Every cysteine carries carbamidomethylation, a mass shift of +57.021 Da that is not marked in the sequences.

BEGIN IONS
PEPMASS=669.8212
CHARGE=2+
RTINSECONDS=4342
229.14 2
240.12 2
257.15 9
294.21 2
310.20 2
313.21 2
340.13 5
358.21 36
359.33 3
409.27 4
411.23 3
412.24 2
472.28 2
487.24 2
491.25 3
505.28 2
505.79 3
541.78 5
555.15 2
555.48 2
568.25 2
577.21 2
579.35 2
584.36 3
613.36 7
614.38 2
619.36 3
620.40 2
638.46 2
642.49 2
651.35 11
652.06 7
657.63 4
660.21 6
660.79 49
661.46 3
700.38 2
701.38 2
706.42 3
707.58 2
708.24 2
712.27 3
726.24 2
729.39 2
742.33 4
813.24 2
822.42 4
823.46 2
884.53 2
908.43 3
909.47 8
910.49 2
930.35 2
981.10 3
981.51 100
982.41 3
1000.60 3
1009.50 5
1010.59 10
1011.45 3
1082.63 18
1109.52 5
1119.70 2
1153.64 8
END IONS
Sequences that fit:
  NAATPAAEGFFSR - firm, 99%
Molecular formula: C59H87N17O19
Monoisotopic mass: 1337.6364 Da
Mass error: -6.4 ppm
Intensity explained: 66%
Bond coverage: 7 of 12
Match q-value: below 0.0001
Residues the ladder does not order: N1-A2, G9-F10, F11-R13
Assigned peaks: y3 = 409.27; y5 = 613.36; y6 = 742.33; y8 = 884.53; y9 = 981.51; y9²⁺ = 491.25; y10 = 1082.63; y10²⁺ = 541.78; y11 = 1153.64; b3 = 257.15; b4 = 358.21; b8 = 726.24; b10 = 930.35; b3-NH3 = 240.12; b4-H2O = 340.13; b7-H2O = 579.35; a3 = 229.14; prec-H2O²⁺ = 660.79; b4 iso1 = 359.33; y5 iso1 = 614.38; y9 iso1 = 982.41

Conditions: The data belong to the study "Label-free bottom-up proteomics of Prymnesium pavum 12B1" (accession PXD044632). The sample material stems from Prymnesium parvum. The peptides result from digestion with trypsin. Precursors were fragmented using CID; instrument: Orbitrap Fusion. The fragment scans are low resolution (about ±0.5 m/z).